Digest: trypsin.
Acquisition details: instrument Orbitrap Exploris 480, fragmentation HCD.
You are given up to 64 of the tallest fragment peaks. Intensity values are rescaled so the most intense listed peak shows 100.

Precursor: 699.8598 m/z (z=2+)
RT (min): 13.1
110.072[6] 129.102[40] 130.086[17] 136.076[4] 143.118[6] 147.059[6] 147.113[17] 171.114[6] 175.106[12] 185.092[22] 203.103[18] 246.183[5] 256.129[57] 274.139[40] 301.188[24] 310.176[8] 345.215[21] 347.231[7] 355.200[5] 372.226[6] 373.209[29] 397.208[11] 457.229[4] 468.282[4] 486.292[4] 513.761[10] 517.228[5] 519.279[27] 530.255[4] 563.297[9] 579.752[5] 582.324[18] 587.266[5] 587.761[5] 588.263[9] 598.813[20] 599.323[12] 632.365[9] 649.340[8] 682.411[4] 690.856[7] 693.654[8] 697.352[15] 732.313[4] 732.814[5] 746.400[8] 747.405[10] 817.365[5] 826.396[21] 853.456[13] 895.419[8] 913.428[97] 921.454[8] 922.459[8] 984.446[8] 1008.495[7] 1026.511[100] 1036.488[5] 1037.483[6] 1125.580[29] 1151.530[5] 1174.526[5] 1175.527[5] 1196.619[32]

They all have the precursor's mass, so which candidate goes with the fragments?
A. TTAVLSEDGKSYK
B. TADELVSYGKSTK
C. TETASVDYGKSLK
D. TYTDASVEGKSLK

A. How many b and y ions does each candidate match? 18 for A, 3 for B, 3 for C and 3 for D.

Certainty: confident, 99%
Peaks accounted for: 1026.511 (y9), 913.428 (y8), 256.129 (b3-H2O), 274.139 (b3), 129.102 (y1-H2O), 1196.619 (y11), 373.209 (b4), 1125.580 (y10), 185.092 (b2-H2O), 345.215 (a4), 826.396 (y7), 598.813 (y11(2+)), 203.103 (b2), 582.324 (y5), 130.086 (y1-NH3), 147.113 (y1), 697.352 (y6), 175.106 (a2), 397.208 (y3), 513.761 (y9(2+)), 563.297 (y10(2+)), 649.340 (y12(2+)), 310.176 (y2), 895.419 (y8-H2O), 690.856 (p-H2O(2+)), 1008.495 (y9-H2O), 143.118 (internal AV-CO), 171.114 (internal AV), 355.200 (b4-H2O), 486.292 (b5), 136.076 (Imm-Y), 468.282 (b5-H2O)